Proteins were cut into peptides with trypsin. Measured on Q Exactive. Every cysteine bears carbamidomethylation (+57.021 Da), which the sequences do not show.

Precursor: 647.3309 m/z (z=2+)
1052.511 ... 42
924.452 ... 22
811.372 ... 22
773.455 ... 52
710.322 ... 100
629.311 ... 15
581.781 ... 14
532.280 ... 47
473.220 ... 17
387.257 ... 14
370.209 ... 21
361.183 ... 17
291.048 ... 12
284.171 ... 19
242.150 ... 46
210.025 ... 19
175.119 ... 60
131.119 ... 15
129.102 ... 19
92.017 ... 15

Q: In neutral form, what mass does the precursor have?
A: Computed: 1292.647 Da. Method: (m/z − 1.00728) × 2.

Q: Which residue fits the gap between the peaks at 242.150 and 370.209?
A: Subtraction gives 128.059, which matches the residue mass of glutamine (Q) (128.059).

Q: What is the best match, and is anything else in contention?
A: IQQLTPHDGER [99%]

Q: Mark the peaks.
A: 175.12 = y1 | 242.15 = b2 | 361.18 = y3 | 370.21 = b3 | 581.78 = y10-H2O++ | 710.32 = y6 | 811.37 = y7 | 924.45 = y8 | 1052.51 = y9

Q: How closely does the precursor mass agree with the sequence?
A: With a calculated m/z of 647.3309, the error comes to -0.1 ppm.

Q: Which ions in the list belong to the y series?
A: y1, y3, y6, y7, y8 and y9.

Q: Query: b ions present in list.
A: b2 and b3.

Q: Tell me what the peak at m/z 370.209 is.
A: The peak at m/z 370.209 belongs to b3, i.e. the first 3 residues (IQQ), charge 1+.